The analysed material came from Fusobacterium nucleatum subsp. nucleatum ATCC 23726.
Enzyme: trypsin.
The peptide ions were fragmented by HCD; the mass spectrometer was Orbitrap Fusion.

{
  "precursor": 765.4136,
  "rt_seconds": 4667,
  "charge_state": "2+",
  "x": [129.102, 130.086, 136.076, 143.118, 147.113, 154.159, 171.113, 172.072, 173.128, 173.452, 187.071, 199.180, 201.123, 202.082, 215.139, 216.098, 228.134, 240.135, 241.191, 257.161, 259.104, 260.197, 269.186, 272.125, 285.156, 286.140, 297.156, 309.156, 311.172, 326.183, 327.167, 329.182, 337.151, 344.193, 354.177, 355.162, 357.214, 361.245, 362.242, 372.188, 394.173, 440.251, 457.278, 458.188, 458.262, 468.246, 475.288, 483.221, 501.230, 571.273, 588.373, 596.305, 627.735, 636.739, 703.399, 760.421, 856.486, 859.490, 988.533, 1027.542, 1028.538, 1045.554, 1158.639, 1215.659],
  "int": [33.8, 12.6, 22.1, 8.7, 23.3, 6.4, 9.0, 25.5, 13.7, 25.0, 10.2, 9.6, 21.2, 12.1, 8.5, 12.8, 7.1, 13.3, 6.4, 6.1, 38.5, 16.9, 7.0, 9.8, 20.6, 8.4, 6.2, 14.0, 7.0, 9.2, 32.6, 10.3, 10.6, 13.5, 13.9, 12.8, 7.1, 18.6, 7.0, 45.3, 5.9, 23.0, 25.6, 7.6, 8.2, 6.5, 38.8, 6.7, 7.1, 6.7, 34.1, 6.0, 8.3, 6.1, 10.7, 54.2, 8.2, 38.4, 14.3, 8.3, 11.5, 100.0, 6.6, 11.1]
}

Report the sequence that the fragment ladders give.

Precursor m/z 765.4136, charge 2+, neutral mass 1528.813 Da.

We read the y series from the C-terminus, starting from water plus a proton (19.018):
y1 147.113: +128.095 = K
y2 260.197: +113.084 = L/I
y3 361.245: +101.048 = T
y4 475.288: +114.043 = N
y5 588.373: +113.085 = L/I
y6 703.399: +115.026 = D
y7 760.421: +57.022 = G
y8 859.490: +99.069 = V
y9 988.533: +129.043 = E
y10 1045.554: +57.021 = G
y11 1158.639: +113.085 = L/I
y12 1215.659: +57.020 = G
Beyond the last y ion, up to the whole peptide (MH+): 314.16 = tentatively K + W, order unknown

b fragments, read from the N-terminus, starting with one proton (1.007):
b2 201.123: +200.116 = tentatively L/I + S, or T + V, order unknown
b4 372.188: +171.065 = tentatively G + N, order unknown

The complement of y 1215.659 lies 114.05 from b 201.123: N

Together the steps give [200.116]NGLGEVGDLNTLK, with each open stretch written as its mass. L is written for L/I.

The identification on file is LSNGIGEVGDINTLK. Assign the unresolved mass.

LS weighs 200.116, for the gap of 200.116.
Calculated mass 1528.810 Da; observed 1528.813 Da.

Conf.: very strong
What each peak is: 129.102 (y1-H2O+), 130.086 (y1-NH3+), 143.118 (GI-CO internal), 147.113 (y1+), 171.113 (GI internal), 172.072 (NG internal), 173.128 (a2+), 187.071 (GE internal), 201.123 (b2+), 202.082 (SN internal), 215.139 (TL internal), 216.098 (NT internal), 228.134 (IN internal), 259.104 (SNG internal), 260.197 (y2+), 272.125 (VGD internal), 285.156 (NGI internal), 286.140 (GEV internal), 297.156 (b3-H2O+), 311.172 (INT-H2O internal), 329.182 (INT internal), 344.193 (a4+), 354.177 (b4-H2O+), 355.162 (b4-NH3+), 361.245 (y3+), 372.188 (b4+), 457.278 (y4-H2O+), 458.262 (y4-NH3+), 468.246 (b5-NH3+), 475.288 (y4+), 588.373 (y5+), 703.399 (y6+), 760.421 (y7+), 859.490 (y8+), 988.533 (y9+), 1027.542 (y10-H2O+), 1045.554 (y10+), 1158.639 (y11+), 1215.659 (y12+)